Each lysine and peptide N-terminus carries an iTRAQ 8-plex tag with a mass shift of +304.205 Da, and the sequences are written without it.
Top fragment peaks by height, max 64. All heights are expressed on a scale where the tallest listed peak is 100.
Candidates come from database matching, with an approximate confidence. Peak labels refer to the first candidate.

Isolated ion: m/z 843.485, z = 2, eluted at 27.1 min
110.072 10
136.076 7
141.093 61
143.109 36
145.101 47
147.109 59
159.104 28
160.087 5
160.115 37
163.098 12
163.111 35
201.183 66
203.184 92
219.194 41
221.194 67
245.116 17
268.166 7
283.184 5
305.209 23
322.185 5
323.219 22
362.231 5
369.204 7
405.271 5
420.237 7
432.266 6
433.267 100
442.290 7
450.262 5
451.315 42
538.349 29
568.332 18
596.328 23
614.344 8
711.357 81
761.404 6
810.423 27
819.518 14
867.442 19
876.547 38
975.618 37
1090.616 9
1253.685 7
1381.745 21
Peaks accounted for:
451.32,y1 +K
538.35,y2 +S
819.52,y5 +PLA
876.55,y6 +G
975.62,y7 +V
1090.62,y8 +N(+0.98)
1253.69,y9 +Y
433.27,b1 +Q
596.33,b2 +Y
711.36,b3 +N(+0.98)
810.42,b4 +V
867.44,b5 +G
405.27,a1
568.33,a2
268.17,int GPL
136.08,Imm-Y
305.21,cleaved tag
Matches:
- QYN(+0.98)VGPLASK	firm
Theoretical neutral mass: 1684.9609 Da
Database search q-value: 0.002
Measured neutral mass: 1684.955 Da
Order not shown by the fragments: P6-A8

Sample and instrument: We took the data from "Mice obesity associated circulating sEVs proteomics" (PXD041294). Sample details: organism: Mus musculus; strain: C57BL/6; material: circulating small extracellular vesicles from blood; extract: ultracentrifugation-purified small extracellular vesicles, tryptic peptides; diet: control diet and high fat diet samples mixed (iTRAQ). Cleavage enzyme: trypsin. Recorded on Q Exactive.